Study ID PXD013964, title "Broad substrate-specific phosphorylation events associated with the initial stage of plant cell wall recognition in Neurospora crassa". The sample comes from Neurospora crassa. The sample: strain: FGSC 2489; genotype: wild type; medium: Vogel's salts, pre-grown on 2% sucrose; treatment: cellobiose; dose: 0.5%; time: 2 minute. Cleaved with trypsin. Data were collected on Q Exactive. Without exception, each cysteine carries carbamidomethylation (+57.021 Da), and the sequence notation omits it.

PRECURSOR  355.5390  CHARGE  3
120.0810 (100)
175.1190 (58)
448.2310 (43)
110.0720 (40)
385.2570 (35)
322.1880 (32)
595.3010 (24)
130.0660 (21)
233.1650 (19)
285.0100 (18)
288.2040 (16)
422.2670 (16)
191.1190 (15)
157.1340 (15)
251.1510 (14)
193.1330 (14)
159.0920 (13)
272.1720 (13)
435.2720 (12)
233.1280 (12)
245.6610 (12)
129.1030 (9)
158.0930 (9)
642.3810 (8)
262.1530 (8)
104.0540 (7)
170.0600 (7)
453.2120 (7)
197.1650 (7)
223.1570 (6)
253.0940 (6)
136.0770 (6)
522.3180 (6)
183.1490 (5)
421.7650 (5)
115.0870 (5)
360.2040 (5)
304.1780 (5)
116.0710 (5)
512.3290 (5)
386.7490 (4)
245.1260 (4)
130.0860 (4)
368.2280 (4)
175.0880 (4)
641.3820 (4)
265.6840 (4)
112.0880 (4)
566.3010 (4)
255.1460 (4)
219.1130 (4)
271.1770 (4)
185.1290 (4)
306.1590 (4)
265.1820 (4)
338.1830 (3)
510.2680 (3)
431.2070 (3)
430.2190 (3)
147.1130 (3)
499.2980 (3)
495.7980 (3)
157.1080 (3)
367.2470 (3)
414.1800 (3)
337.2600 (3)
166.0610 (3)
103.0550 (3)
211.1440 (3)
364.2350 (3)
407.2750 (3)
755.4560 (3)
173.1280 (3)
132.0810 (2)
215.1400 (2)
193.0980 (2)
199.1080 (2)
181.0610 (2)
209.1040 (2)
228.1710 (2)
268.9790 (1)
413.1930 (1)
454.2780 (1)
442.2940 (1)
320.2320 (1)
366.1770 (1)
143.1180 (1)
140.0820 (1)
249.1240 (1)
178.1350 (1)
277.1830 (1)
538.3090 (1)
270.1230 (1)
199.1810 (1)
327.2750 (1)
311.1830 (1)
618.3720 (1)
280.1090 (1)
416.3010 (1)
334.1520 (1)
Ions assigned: 175.1190 y1 +R, 288.2040 y2 +L, 385.2570 y3 +P, 193.1330 y3²⁺, 499.2980 y4 +N, 185.1290 b2 +AL, 322.1880 b3 +H, 435.2720 b4 +L, 157.1080 y1-H2O, 158.0930 y1-NH3, 271.1770 y2-NH3, 367.2470 y3-H2O, 368.2280 y3-NH3, 304.1780 b3-H2O, 157.1340 a2, 407.2750 a4, 364.2350 int LHL, 104.0540 immonium M, 110.0720 immonium H, 112.0880 immonium R-NH3
Match: ALHLMNPLR
Probability correct: 0.99
Molecular formula: C47H81N15O11S
Monoisotopic mass: 1063.5961 Da
Cleavages seen: 7 of 8
Protein: Ubiquinone biosynthesis O-methyltransferase, mitochondrial (COQ3, Q7S214)
Residues: 87-95
Organism: Neurospora crassa
Measured neutral mass: 1063.595 Da
Order taken from the database: A1-L2